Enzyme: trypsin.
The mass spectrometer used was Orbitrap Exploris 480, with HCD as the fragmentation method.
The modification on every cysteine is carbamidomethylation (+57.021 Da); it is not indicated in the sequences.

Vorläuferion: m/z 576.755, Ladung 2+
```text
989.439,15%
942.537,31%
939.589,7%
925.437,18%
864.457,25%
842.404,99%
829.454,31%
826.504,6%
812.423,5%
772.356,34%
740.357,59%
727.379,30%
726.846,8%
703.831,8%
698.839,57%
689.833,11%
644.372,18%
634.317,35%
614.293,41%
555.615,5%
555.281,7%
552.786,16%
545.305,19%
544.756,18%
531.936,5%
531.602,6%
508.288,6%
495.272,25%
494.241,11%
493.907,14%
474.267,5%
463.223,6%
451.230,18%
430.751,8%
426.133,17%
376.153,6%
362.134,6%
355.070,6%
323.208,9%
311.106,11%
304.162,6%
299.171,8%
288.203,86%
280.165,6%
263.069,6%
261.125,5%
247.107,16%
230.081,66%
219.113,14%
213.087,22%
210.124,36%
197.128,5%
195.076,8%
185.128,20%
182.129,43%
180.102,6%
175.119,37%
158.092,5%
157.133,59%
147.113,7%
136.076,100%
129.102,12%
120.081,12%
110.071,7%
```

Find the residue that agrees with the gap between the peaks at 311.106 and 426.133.
It works out to 115.027, which fits aspartate (D) (residue mass 115.027).

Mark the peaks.
F immonium 120.081
Y immonium 136.076
y1-NH3 158.092
y1 175.119
b2-CH4SO 247.107
y2 304.162
b2 311.106
b3-CH4SO 362.134
M(+15.99)DL internal 376.153
b3 426.133
y3 451.230
prec-CH4SO++ 544.756
y4 614.293
y5 727.379
y6 842.404
y7-CH4SO 925.437
y7 989.439

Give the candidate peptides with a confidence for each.
YM(+15.99)DLYFER (confident)

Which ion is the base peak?
m/z 136.076: Y immonium, the immonium ion of tyrosine.

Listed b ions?
b2 and b3.

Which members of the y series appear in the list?
y1, y2, y3, y4, y5, y6 and y7.

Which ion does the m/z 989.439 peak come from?
That's y7 at m/z 989.439, in other words the last 7 residues (MDLYFER), charge 1+.